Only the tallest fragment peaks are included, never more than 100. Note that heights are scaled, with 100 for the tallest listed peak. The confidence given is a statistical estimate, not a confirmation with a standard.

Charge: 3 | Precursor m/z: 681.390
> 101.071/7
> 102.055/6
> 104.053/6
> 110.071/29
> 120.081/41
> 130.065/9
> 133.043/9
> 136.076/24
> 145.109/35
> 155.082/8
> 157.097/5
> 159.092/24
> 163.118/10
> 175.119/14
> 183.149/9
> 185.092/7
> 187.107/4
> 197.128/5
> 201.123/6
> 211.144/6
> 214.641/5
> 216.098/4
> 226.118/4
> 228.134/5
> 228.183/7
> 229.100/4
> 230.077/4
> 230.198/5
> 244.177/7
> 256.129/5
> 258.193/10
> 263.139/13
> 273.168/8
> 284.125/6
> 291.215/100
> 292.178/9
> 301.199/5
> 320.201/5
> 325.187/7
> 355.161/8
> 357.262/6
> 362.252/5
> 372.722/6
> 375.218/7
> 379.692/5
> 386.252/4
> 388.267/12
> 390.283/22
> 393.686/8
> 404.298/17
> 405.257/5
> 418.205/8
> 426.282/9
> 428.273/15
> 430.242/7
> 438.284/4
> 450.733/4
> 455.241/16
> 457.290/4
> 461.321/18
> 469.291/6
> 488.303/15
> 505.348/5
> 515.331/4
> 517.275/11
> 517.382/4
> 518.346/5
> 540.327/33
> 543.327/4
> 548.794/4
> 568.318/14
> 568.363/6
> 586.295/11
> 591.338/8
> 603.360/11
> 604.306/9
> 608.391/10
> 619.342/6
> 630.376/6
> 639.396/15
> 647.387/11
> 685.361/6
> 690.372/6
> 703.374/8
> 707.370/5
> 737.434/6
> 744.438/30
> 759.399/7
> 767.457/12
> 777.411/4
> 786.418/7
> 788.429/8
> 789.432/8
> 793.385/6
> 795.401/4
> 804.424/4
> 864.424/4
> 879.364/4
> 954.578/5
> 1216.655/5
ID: (+144.10)-APLNVQFSSPLPGEAVK(+144.10) (almost certain)
Modified residues: an iTRAQ 4-plex tag on the N-terminus and an iTRAQ 4-plex tag on K17; Chemical formula: C88[13C]6H152N22[15N]2O26; Calculated mass: 2041.1452 Da; Bonds covered: 10 of 16; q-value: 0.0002; From protein: Filamin-B (Flnb, Q80X90); Protein positions: 878-894; Protein's organism: Mus musculus
Explained peaks:
m/z 291.215: y1
m/z 390.283: y2
m/z 461.321: y3
m/z 647.387: y5
m/z 744.438: y6
m/z 372.722: y6^2
m/z 954.578: y8
m/z 426.282: b3
m/z 540.327: b4
m/z 639.396: b5
m/z 767.457: b6
m/z 284.125: internal-PGE
m/z 325.187: internal-PLN
m/z 355.161: internal-PGEA
m/z 101.071: imm. Q
m/z 102.055: imm. E
m/z 120.081: imm. F
m/z 145.109: whole tag

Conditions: The sample analysed here came from Mus musculus. Sample details: material: sperm; itraq mix: Cmtm4 knockout and wild type. The digesting enzyme was trypsin. Recorded on Q Exactive.